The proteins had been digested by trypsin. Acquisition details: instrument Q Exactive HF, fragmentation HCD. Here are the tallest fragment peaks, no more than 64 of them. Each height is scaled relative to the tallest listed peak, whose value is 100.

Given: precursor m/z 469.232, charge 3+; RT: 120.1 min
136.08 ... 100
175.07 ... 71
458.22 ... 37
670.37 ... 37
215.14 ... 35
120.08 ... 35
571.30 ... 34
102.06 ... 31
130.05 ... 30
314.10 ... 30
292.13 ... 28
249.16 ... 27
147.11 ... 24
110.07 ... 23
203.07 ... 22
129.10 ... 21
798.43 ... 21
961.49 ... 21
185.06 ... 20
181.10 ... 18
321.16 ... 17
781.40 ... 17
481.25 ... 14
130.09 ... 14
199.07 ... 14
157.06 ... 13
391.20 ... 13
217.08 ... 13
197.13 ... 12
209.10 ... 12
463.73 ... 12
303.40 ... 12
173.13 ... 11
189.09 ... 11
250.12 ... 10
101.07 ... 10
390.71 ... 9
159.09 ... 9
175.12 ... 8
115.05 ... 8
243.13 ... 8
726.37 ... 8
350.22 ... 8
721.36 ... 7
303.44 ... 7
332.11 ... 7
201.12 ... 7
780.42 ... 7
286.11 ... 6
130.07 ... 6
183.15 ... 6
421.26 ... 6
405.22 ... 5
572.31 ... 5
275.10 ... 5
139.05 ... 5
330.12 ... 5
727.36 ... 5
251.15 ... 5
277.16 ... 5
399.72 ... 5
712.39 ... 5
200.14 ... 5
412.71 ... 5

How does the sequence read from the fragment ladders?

Since the precursor at m/z 469.232 has charge 3+, its neutral mass is 1404.674 Da.

y series (read from the C-terminus; start 19.018, water plus a proton):
y1 147.11: +128.09 = K
y2 250.12: +103.01 = C
y3 321.16: +71.04 = A
y4 458.22: +137.06 = H
y5 571.30: +113.08 = L/I
y6 670.37: +99.07 = V
y7 798.43: +128.06 = Q
y8 961.49: +163.06 = Y
Interval from the last y ion to the full peptide (MH+): 444.19 = a gap of unknown composition

From a start of one proton (1.007), the b ions read from the N-terminal end:
b2 203.07: +202.06 = possibly A + M, or D + S (order not shown)
b3 332.11: +129.04 = E

Given the precursor mass, the b ion at 332.11 and the y ion at 961.49 break bonds that are 113.09 apart: L/I

From these steps alone: {202.06}ELYQVLHACK. L = Leu or Ile.

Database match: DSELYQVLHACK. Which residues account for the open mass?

Gap 202.06 -> DS (202.059)
Total: 1404.671 Da calculated, 1404.674 Da from the precursor.

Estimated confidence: 99%
Annotation:
| m/z | ion |
|---|---|
| 147.11 | y1 |
| 250.12 | y2 |
| 321.16 | y3 |
| 458.22 | y4 |
| 571.30 | y5 |
| 670.37 | y6 |
| 798.43 | y7 |
| 399.72 | y7^2+ |
| 961.49 | y8 |
| 481.25 | y8^2+ |
| 203.07 | b2 |
| 332.11 | b3 |
| 129.10 | y1-18 |
| 130.09 | y1-17 |
| 781.40 | y7-17 |
| 391.20 | y7-17^2+ |
| 185.06 | b2-18 |
| 314.10 | b3-18 |
| 175.07 | a2 |
| 189.09 | internal SE-28 |
| 199.07 | internal SE-18 |
| 209.10 | internal HA |
| 215.14 | internal EL-28 |
| 217.08 | internal SE |
| 243.13 | internal EL |
| 249.16 | internal LY-28 |
| 251.15 | internal LH |
| 277.16 | internal LY |
| 292.13 | internal YQ |
| 350.22 | internal VLH |
| 405.22 | internal LYQ |
| 421.26 | internal VLHA |
| 101.07 | imm Q |
| 102.06 | imm E |
| 110.07 | imm H |
| 136.08 | imm Y |